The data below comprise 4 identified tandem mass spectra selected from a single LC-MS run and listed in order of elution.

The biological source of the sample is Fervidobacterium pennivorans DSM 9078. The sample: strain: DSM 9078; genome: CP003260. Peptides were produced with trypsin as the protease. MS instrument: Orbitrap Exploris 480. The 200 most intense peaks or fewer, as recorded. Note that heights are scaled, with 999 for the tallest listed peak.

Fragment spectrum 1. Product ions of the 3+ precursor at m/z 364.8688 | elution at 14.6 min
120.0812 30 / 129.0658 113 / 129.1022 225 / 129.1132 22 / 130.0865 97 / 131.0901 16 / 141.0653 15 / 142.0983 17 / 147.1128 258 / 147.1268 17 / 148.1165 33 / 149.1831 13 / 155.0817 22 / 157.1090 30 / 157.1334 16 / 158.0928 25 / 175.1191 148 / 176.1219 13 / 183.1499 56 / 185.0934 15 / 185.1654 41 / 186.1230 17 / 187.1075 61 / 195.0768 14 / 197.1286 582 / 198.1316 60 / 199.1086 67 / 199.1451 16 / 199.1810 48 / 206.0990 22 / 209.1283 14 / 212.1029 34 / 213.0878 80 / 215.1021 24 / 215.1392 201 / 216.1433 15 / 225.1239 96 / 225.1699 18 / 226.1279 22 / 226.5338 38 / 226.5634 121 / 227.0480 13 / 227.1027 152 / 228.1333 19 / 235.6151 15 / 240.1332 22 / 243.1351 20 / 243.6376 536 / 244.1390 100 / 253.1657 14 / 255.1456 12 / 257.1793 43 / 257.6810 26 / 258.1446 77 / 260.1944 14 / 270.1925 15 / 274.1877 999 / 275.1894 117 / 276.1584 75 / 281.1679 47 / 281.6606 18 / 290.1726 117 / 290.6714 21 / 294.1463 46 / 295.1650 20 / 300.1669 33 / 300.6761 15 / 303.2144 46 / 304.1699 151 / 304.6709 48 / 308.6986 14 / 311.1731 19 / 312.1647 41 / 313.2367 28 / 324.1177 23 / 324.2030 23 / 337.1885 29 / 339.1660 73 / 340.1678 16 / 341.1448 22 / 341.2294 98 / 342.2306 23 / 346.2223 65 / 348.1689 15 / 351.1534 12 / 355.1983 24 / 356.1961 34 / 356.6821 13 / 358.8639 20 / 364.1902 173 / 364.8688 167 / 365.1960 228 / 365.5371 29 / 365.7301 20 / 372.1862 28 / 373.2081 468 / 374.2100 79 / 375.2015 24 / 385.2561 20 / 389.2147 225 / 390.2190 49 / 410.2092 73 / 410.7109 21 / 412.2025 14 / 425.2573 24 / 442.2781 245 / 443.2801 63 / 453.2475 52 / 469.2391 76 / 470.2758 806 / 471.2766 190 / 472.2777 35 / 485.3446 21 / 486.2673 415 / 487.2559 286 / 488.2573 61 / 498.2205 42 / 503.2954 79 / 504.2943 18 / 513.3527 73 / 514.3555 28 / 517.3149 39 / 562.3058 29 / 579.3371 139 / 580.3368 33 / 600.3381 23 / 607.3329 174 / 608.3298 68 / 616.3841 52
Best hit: RIAEHPDVR
Probability: 99%
Interpreted peaks: [(129.11, "a1"), (157.11, "y1-18"), (158.09, "y1-17"), (175.12, "y1"), (176.12, "y1 13C"), (185.09, "PD-28 internal"), (187.11, "DV-28 internal"), (213.09, "PD internal"), (215.10, "DV internal"), (243.64, "y4(2+)"), (244.14, "y4(2+) 13C"), (253.17, "b2-17"), (270.19, "b2"), (274.19, "y2"), (275.19, "y2 13C"), (295.17, "b5-18(2+)"), (304.17, "b5(2+)"), (304.67, "b5(2+) 13C"), (312.16, "y5(2+)"), (313.24, "a3"), (324.20, "b3-17"), (341.23, "b3"), (342.23, "b3 13C"), (358.86, "precursor-18(3+)"), (364.87, "precursor(3+)"), (372.19, "y3-17"), (389.21, "y3"), (390.22, "y3 13C"), (410.21, "b7(2+)"), (410.71, "b7(2+) 13C"), (412.20, "y7(2+)"), (442.28, "a4"), (443.28, "a4 13C"), (453.25, "b4-17"), (469.24, "y4-17"), (470.28, "b4"), (471.28, "b4 13C"), (472.28, "b4 13C2"), (486.27, "y4"), (579.34, "a5"), (580.34, "a5 13C"), (607.33, "b5")]

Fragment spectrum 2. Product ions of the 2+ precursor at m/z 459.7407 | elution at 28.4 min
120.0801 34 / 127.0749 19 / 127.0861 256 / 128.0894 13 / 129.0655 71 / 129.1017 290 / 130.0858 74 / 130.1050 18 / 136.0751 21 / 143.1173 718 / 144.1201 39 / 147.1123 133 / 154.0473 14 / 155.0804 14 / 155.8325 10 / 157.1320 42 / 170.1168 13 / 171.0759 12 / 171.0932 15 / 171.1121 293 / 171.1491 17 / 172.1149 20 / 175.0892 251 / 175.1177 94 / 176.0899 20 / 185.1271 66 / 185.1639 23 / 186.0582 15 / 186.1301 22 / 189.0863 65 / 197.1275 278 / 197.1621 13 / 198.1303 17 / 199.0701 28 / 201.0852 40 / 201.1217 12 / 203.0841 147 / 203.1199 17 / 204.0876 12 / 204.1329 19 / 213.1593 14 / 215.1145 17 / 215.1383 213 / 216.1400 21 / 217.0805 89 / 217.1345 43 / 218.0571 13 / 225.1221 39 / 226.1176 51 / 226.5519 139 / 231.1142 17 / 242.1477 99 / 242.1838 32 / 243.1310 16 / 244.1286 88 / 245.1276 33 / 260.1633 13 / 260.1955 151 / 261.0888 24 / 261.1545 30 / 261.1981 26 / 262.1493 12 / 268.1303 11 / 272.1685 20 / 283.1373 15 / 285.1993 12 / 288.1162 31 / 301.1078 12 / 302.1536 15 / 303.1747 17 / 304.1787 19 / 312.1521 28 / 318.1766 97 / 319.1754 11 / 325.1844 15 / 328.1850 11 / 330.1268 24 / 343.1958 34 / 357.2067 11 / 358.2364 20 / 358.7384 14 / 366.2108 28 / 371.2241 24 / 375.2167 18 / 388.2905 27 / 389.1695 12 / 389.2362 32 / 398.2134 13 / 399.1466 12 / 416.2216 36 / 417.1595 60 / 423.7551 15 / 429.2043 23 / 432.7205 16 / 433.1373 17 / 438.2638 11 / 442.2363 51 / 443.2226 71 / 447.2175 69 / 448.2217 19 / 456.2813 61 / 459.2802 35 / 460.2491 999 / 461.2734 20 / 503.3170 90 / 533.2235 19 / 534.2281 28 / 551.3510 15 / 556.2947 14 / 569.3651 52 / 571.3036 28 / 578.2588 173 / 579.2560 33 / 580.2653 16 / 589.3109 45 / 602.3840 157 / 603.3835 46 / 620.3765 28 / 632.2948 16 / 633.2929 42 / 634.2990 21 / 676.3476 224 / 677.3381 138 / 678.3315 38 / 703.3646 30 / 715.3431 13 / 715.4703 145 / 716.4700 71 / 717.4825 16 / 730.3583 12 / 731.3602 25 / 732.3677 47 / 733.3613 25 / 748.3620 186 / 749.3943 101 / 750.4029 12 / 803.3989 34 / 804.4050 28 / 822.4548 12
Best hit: GIAVMEGNK
Probability: 99%
Interpreted peaks: [(129.10, "y1-18"), (130.09, "y1-17"), (130.11, "y1-18 13C"), (143.12, "a2"), (144.12, "a2 13C"), (147.11, "y1"), (171.11, "b2"), (172.11, "b2 13C"), (242.15, "b3"), (244.13, "y2-17"), (261.15, "y2"), (302.15, "AVM internal"), (318.18, "y3"), (429.20, "y4-18"), (447.22, "y4"), (448.22, "y4 13C"), (578.26, "y5"), (730.36, "y7-18"), (748.36, "y7")]

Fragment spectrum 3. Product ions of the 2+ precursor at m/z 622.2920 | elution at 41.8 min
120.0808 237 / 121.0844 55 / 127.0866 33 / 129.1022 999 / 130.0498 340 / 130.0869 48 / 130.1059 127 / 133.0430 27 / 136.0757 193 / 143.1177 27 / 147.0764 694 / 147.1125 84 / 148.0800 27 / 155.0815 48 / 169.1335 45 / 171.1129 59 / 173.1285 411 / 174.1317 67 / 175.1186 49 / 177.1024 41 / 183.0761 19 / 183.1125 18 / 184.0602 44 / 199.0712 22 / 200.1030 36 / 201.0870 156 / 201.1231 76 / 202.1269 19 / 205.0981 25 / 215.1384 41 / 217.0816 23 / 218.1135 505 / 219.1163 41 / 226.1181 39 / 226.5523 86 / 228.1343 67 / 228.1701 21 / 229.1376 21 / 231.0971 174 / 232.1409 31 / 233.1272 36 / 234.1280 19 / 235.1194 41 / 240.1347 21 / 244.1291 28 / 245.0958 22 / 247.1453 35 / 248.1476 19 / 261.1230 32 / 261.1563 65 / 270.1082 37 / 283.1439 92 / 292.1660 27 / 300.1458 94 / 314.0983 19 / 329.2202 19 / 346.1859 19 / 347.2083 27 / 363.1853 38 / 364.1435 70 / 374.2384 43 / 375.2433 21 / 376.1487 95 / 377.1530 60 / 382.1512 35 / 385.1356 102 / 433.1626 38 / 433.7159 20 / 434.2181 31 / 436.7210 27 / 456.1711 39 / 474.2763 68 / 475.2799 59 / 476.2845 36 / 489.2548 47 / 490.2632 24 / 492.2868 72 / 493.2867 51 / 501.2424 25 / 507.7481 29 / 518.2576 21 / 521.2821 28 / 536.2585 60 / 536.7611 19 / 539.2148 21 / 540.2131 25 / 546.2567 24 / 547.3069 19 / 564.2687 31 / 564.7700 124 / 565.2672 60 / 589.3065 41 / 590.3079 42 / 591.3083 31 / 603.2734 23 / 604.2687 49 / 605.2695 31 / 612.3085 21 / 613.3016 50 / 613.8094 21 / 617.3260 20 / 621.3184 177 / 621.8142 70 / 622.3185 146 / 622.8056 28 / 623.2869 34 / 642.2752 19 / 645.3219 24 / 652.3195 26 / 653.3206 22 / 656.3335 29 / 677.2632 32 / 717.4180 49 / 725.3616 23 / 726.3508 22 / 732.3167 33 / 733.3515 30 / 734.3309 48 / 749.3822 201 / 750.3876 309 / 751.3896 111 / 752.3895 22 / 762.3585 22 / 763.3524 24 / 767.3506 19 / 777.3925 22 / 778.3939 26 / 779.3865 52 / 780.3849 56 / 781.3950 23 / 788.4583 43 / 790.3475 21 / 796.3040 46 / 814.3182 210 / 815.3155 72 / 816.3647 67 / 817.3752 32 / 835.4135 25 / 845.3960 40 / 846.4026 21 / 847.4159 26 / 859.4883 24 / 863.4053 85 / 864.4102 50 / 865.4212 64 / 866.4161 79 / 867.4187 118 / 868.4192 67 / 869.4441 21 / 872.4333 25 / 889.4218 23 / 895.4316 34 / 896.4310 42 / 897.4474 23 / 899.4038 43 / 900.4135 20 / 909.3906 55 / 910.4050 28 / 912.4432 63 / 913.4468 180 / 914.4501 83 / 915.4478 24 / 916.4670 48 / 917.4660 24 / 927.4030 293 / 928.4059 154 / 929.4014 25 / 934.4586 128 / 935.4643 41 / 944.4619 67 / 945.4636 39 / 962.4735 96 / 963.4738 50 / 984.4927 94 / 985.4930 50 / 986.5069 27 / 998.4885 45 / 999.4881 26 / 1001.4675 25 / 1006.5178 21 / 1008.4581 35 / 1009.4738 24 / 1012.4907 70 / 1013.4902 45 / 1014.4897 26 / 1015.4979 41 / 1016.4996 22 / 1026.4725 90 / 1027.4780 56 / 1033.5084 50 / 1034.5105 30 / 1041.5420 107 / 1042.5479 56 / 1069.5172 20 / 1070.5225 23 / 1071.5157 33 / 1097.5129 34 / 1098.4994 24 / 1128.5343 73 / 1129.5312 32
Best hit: HPM(ox)PYGDLVAQ
Probability: 99%
Interpreted peaks: [(130.05, "y1-17"), (136.08, "imm(Y)"), (147.08, "y1"), (148.08, "y1 13C"), (200.10, "y2-18"), (201.09, "y2-17"), (218.11, "y2"), (219.12, "y2 13C"), (235.12, "b2"), (364.14, "b3-18"), (382.15, "b3"), (546.26, "PYGDL internal"), (642.28, "b5"), (645.32, "PYGDLV internal"), (677.26, "PM(ox)PYGD internal"), (796.30, "b7-18"), (814.32, "b7"), (815.32, "b7 13C"), (845.40, "y8-17"), (846.40, "y8-17 13C"), (863.41, "b8-64"), (864.41, "b8-64 13C"), (899.40, "a8"), (900.41, "a8 13C"), (909.39, "b8-18"), (927.40, "b8"), (928.41, "b8 13C"), (929.40, "b8 13C2"), (945.46, "y9-64"), (962.47, "b9-64"), (963.47, "b9-64 13C"), (1008.46, "b9-18"), (1009.47, "y9"), (1026.47, "b9"), (1027.48, "b9 13C"), (1033.51, "b10-64"), (1034.51, "b10-64 13C"), (1069.52, "a10"), (1070.52, "a10 13C"), (1097.51, "b10")]

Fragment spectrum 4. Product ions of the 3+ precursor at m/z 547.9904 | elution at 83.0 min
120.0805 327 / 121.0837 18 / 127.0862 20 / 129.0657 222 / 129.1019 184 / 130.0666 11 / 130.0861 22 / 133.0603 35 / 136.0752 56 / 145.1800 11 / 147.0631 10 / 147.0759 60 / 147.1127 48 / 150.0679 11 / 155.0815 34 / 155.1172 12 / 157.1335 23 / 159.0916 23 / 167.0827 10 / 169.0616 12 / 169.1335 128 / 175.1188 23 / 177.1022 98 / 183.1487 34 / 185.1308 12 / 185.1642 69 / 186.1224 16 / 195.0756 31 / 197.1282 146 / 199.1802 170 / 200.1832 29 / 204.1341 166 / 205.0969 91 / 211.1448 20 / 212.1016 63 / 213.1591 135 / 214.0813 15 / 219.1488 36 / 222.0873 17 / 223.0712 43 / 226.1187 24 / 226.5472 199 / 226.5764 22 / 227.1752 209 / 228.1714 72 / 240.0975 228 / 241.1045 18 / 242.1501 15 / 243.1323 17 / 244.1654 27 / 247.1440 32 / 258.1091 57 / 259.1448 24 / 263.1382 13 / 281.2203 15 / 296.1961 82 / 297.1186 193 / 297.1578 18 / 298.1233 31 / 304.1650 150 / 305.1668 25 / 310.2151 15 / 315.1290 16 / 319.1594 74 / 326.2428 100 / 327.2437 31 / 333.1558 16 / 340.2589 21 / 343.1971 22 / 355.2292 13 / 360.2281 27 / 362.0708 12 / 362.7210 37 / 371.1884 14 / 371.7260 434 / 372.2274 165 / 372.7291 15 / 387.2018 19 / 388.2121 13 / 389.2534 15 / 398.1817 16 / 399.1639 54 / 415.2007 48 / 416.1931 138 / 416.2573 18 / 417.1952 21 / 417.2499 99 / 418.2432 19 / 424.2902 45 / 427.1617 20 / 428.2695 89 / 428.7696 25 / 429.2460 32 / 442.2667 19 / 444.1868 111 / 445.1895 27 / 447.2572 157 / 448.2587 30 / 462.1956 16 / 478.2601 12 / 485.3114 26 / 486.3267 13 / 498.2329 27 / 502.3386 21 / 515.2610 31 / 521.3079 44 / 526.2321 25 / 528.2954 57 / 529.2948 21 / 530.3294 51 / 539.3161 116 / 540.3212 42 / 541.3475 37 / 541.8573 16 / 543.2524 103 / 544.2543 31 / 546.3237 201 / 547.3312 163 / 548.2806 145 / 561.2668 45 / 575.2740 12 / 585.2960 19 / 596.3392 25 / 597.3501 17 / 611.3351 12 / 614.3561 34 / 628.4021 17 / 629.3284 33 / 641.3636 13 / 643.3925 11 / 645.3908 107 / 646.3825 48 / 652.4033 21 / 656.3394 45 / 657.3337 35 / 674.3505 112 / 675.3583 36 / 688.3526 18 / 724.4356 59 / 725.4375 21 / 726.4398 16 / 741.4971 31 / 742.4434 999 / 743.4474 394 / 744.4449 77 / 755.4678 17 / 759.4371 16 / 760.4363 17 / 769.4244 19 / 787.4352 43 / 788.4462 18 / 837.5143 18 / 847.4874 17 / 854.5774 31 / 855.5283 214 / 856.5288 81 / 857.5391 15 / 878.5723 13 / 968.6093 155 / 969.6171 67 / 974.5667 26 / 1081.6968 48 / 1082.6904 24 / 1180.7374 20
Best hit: EQGFVLLLPVVKDGK
Probability: 99%
Interpreted peaks: [(120.08, "imm(F)"), (121.08, "imm(F) 13C"), (129.10, "y1-18"), (130.09, "y1-17"), (147.11, "y1"), (169.13, "PV-28 internal"), (177.10, "GF-28 internal"), (183.15, "LP-28 internal"), (185.16, "VL-28 internal"), (186.12, "y2-18"), (197.13, "PV internal"), (199.18, "LL-28 internal"), (200.18, "LL-28 internal 13C"), (204.13, "y2"), (205.10, "GF internal"), (211.14, "LP internal"), (213.16, "VL internal"), (219.15, "FV-28 internal"), (227.18, "LL internal"), (228.17, "VK internal"), (240.10, "b2-18"), (247.14, "FV internal"), (258.11, "b2"), (296.20, "PVV internal"), (297.12, "b3-18"), (298.12, "b3-18 13C"), (304.17, "GFV internal"), (305.17, "GFV internal 13C"), (315.13, "b3"), (319.16, "y3"), (326.24, "VLL internal"), (327.24, "VLL internal 13C"), (333.16, "QGF internal"), (340.26, "LLL internal"), (343.20, "VKD internal"), (360.23, "FVL internal"), (362.72, "y7-18(2+)"), (371.73, "y7(2+)"), (372.23, "y7(2+) 13C"), (372.73, "y7(2+) 13C2"), (417.25, "GFVL internal"), (424.29, "PVVK internal"), (428.27, "y8(2+)"), (428.77, "y8(2+) 13C"), (429.25, "y4-18"), (442.27, "VVKD internal"), (444.19, "b4-18"), (445.19, "b4-18 13C"), (447.26, "y4"), (448.26, "y4 13C"), (462.20, "b4"), (539.32, "PVVKD internal"), (540.32, "PVVKD internal 13C"), (541.35, "y10(2+)"), (543.25, "b5-18"), (544.25, "b5-18 13C"), (546.32, "y5"), (561.27, "b5"), (596.34, "PVVKDG internal"), (645.39, "y6"), (656.34, "b6-18"), (674.35, "b6"), (675.36, "b6 13C"), (724.44, "y7-18"), (725.44, "y7-18 13C"), (726.44, "y7-18 13C2"), (742.44, "y7"), (743.45, "y7 13C"), (744.44, "y7 13C2"), (759.44, "a7"), (769.42, "b7-18"), (787.44, "b7"), (837.51, "y8-18"), (855.53, "y8"), (856.53, "y8 13C"), (857.54, "y8 13C2"), (968.61, "y9"), (969.62, "y9 13C"), (1081.70, "y10")]